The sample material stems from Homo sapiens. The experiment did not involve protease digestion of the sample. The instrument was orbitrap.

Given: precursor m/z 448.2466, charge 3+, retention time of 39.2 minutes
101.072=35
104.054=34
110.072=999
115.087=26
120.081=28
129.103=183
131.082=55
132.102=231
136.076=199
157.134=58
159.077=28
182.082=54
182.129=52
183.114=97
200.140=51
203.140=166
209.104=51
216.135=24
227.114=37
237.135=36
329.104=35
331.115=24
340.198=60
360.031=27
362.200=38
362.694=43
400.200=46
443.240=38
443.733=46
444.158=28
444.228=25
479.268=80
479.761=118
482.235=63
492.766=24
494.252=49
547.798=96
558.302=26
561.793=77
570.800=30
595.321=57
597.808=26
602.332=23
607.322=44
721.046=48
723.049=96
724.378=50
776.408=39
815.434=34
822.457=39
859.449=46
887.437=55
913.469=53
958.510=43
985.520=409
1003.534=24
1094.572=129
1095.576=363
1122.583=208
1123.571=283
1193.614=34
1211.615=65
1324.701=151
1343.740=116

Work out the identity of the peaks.
- 132.10: y(1) +L
- 203.14: y(2) +A
- 340.20: y(3) +H
- 602.33: y(5) +YV
- 494.25: y(8)^2+ +RND
- 558.30: y(9)^2+ +K
- 1003.53: b(8)
- 570.80: b(9)^2+ +H
- 724.38: b(6)-NH3
- 362.20: b(6)-H2O^2+
- 362.69: b(6)-NH3^2+
- 887.44: b(7)-NH3
- 443.73: b(7)-H2O^2+
- 444.23: b(7)-NH3^2+
- 985.52: b(8)-H2O
- 1122.58: b(9)-H2O
- 1123.57: b(9)-NH3
- 561.79: b(9)-H2O^2+
- 1193.61: b(10)-H2O
- 597.81: b(10)-NH3^2+
- 101.07: a(1)
- 200.14: a(2)
- 209.10: int HA
- 237.14: int VH
- 400.20: int YVH
- 110.07: immonium H
- 136.08: immonium Y

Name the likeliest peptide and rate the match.
QVKRNDYVHAL (near certain, 99%)

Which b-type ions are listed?
b8 and b9.